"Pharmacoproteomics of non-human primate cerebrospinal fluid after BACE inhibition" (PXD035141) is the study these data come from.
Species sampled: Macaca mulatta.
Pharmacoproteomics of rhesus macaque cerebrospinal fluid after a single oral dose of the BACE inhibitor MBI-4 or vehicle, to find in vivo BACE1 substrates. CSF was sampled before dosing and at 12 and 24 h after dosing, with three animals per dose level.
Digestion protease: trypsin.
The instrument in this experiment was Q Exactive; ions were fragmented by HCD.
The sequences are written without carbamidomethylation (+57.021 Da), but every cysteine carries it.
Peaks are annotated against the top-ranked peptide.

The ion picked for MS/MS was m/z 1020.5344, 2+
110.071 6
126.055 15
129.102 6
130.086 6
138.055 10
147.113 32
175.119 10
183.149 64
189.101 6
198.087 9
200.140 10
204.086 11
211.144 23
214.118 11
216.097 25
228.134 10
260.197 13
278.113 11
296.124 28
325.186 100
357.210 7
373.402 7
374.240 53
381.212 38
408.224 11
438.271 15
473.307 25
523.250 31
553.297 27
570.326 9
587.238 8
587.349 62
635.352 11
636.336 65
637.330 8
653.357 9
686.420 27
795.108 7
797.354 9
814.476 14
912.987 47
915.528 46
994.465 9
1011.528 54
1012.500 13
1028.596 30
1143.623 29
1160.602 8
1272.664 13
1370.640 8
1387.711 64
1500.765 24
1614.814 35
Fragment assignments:
| m/z | ion |
|---|---|
| 147.113 | y1+ |
| 260.197 | y2+ |
| 374.240 | y3+ |
| 473.307 | y4+ |
| 587.349 | y5+ |
| 686.420 | y6+ |
| 814.476 | y7+ |
| 915.528 | y8+ |
| 1028.596 | y9+ |
| 1143.623 | y10+ |
| 1272.664 | y11+ |
| 1387.711 | y12+ |
| 1500.765 | y13+ |
| 1614.814 | y14+ |
| 912.987 | y16++ |
| 216.097 | b2+ |
| 653.357 | b6+ |
| 129.102 | y1-H2O+ |
| 130.086 | y1-NH3+ |
| 357.210 | y3-NH3+ |
| 570.326 | y5-NH3+ |
| 198.087 | b2-H2O+ |
| 296.124 | b3-NH3+ |
| 408.224 | b4-H2O+ |
| 523.250 | b5-NH3+ |
| 635.352 | b6-H2O+ |
| 636.336 | b6-NH3+ |
| 994.465 | b9-H2O+ |
| 1011.528 | prec-H2O++ |
| 183.149 | int(PI-CO) |
| 200.140 | int(IN-CO) |
| 211.144 | int(PI) |
| 214.118 | int(VN) |
| 228.134 | int(IN) |
| 325.186 | int(PIN) |
| 438.271 | int(PINI) |
| 553.297 | int(PINID) |
Shortlist: {"QSPINIDEDLTQVNVNLK": "secure"}
Formula: C87H146N24O32
Mass error: +0.4 ppm
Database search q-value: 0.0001
Observed mass: 2039.054 Da
Stretches of unproven order: Q1-S2, P3-I4